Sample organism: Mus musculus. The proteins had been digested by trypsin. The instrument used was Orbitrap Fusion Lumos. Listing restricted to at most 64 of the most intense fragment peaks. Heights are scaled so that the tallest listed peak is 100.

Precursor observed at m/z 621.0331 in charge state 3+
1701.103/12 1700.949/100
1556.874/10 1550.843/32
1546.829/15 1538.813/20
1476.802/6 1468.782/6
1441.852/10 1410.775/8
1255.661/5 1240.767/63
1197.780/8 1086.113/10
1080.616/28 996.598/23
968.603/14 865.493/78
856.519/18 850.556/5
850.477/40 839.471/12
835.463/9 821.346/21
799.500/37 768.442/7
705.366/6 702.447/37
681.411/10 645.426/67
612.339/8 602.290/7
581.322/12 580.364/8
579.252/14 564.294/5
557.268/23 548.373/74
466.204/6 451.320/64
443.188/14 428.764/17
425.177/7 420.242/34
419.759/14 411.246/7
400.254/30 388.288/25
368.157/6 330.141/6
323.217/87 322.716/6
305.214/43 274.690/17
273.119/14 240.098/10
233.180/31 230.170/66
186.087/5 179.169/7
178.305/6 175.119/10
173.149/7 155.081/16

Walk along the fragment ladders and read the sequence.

Precursor neutral mass is 1860.077 Da (m/z 621.0331, charge state 3+).

Beginning at water plus a proton (19.018), read the y ions from the C-terminus:
y1 451.320: +432.302 = K(+304.21)
y2 580.364: +129.044 = E
y3 681.411: +101.047 = T
y4 768.442: +87.031 = S
y5 865.493: +97.051 = P
y? 1441.852: +576.359 = an open gap
Spacing between the final y ion and MH+: 419.23 = D with the terminal +304.21

Start at 1.007 (a proton) and follow the b series from the N-terminus:
b1 420.242: +419.235 = D with the terminal +304.21
b3 564.294: +144.052 = tentatively G + S, order unknown
b4 996.598: +432.304 = K(+304.21)
b? 1410.775: +414.177 = an open gap
Mass difference, last b ion to MH+ minus H2O: 432.30 = K(+304.21)

Result: (tmtpro)-D[144.052 Da]K(tmtpro)PSTEK(tmtpro), incomplete where a mass is shown.

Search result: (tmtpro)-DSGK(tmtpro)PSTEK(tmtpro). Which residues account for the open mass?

Gap 144.052 -> SG (144.053)
The whole peptide comes to 1860.077 Da, against 1860.077 measured.

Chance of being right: 0.99
Ions assigned: 305.214 -> whole tag | 420.242 -> b1+ | 451.320 -> y1+ | 564.294 -> b3+ | 580.364 -> y2+ | 681.411 -> y3+ | 768.442 -> y4+ | 865.493 -> y5+ | 968.603 -> a4+ | 996.598 -> b4+ | 1410.775 -> b8+ | 1441.852 -> y8+